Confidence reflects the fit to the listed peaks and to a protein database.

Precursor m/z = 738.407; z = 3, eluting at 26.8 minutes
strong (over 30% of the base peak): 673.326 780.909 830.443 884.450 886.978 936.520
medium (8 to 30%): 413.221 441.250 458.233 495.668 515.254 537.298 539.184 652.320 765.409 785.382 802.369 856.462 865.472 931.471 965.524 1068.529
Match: AGGGVVLVSSSIVRPVNSSQSGR
ID confidence: 60%
Also possible: none of these 40%
Interpreted peaks:
- 936.52: y(18)++
- 886.98: y(17)++
- 830.44: y(16)++
- 780.91: y(15)++
- 931.47: y(9)
- 441.25: b(6)

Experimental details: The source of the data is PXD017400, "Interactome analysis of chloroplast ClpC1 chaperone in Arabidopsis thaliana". Sample species: Arabidopsis thaliana. Enzyme used for proteolysis: trypsin. Instrument of acquisition: Q Exactive.